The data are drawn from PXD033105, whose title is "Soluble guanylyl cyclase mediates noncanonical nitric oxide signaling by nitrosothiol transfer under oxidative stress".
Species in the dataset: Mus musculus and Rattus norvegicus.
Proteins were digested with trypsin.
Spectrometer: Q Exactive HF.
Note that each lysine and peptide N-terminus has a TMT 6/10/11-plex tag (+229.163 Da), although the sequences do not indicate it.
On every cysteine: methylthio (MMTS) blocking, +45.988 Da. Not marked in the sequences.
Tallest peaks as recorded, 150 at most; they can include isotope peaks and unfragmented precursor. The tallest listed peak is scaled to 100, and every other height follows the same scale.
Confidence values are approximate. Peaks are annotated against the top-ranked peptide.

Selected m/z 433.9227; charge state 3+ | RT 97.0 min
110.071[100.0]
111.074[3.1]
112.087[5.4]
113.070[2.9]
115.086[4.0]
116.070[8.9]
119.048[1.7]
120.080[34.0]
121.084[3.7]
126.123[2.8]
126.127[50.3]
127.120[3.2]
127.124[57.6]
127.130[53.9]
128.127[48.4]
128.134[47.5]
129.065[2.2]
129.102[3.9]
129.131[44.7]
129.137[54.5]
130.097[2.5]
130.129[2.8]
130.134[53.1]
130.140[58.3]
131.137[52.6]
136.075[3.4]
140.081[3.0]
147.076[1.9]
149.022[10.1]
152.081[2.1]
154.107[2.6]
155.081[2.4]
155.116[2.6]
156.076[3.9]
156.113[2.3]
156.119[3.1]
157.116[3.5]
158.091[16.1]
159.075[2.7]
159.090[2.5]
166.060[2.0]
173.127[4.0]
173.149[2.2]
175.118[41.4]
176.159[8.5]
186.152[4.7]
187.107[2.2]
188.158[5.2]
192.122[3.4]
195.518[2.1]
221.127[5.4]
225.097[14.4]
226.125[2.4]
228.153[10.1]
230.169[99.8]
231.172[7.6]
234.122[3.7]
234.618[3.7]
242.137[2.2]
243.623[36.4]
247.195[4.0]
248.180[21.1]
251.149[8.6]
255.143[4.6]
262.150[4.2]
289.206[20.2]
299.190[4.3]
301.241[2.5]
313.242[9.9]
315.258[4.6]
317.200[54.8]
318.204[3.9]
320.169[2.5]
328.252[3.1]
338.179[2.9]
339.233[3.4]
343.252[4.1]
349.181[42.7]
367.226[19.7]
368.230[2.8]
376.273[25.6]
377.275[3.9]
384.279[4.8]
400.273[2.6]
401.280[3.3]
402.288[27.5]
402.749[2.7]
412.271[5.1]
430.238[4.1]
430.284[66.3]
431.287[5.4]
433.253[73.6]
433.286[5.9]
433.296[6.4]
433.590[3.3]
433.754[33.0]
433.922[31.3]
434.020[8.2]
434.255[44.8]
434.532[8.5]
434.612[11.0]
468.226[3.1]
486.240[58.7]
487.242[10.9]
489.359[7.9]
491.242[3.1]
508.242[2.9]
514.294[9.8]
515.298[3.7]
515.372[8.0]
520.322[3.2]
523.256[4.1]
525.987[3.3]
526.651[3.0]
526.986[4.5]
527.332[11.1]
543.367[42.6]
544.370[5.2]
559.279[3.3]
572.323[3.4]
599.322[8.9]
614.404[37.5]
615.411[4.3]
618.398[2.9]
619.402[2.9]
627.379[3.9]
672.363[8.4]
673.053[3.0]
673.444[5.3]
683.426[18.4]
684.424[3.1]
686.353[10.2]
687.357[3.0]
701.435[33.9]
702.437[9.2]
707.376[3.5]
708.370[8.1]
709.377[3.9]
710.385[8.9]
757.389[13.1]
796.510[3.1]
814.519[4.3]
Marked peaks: 175.118 is y1 +R | 262.150 is y2 +S | 349.181 is y3 +S | 486.240 is y4 +H | 243.623 is y4^2 | 599.322 is y5 +L | 686.353 is y6 +S | 757.389 is y7 +A | 317.200 is b1 +S | 430.284 is b2 +L | 543.367 is b3 +L | 614.404 is b4 +A | 701.435 is b5 +S | 814.519 is b6 +L | 158.091 is y1-NH3 | 468.226 is y4-H2O | 234.618 is y4-H2O^2 | 412.271 is b2-H2O | 683.426 is b5-H2O | 796.510 is b6-H2O | 289.206 is a1 | 402.288 is a2 | 515.372 is a3 | 673.444 is a5 | 433.922 is prec^3 | 159.075 is AS internal | 225.097 is HS internal | 251.149 is LH internal | 320.169 is SLH-H2O internal | 338.179 is SLH internal | 110.071 is Imm-H | 112.087 is Imm-R-NH3 | 230.169 is whole tag | 126.123 is tag reporter | 126.127 is tag reporter | 127.120 is tag reporter | 127.124 is tag reporter | 127.130 is tag reporter | 128.127 is tag reporter | 128.134 is tag reporter | 129.131 is tag reporter | 129.137 is tag reporter | 130.129 is tag reporter | 130.134 is tag reporter | 130.140 is tag reporter | 131.137 is tag reporter | 111.074 is Imm-H M+1 | 231.172 is whole tag M+1 | 318.204 is b1 M+1 | 431.287 is b2 M+1 | 434.255 is prec^3 M+1 | 487.242 is y4 M+1 | 544.370 is b3 M+1 | 615.411 is b4 M+1 | 684.424 is b5-H2O M+1 | 687.357 is y6 M+1 | 702.437 is b5 M+1
Candidate: SLLASLHSSR
Confidence: 0.99
Elemental formula: C53[13C]4H99N16[15N]O17
Calculated mass: 1298.7509 Da
Matched intensity: 73%
Precursor neutral mass: 1298.746 Da
Order not fixed by the main ion series: none